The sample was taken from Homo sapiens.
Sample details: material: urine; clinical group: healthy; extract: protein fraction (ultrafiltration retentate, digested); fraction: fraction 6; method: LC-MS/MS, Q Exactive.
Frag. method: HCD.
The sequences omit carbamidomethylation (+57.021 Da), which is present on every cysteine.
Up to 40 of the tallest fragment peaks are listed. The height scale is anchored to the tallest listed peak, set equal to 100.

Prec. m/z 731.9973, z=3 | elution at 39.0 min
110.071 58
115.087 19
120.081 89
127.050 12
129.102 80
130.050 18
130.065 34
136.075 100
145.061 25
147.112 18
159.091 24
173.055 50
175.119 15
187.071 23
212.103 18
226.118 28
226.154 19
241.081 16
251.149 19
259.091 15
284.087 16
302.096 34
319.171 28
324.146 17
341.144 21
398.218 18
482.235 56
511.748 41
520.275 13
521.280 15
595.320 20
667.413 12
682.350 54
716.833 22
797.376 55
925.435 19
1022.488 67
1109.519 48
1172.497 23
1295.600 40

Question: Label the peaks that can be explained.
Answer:
Imm-H	110.071
Imm-F	120.081
Imm-Y	136.075
a2	145.061
Imm-W	159.091
b2	173.055
y1	175.119
int(GE)	187.071
int(PQ)	226.118
int(EE-H2O)	241.081
int(LH)	251.149
int(EE)	259.091
b3-H2O	284.087
b3	302.096
y3	319.171
int(HW)	324.146
int(PQD)	341.144
int(FLH)	398.218
y4	482.235
y9²⁺	511.748
y5	595.320
y6	682.350
y12²⁺	716.833
y7	797.376
y8	925.435
y9	1022.488
y10	1109.519
b10	1172.497
y11	1295.600

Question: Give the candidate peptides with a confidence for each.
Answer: DGEEAFLHWSPQDSLYGSR
Estimated confidence: confident

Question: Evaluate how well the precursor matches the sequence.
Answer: The error is -2.8 ppm, given a calculated m/z of 731.9994.

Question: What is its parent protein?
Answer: Glutaminyl-peptide cyclotransferase (QPCT, Q16769), residues 199 to 217.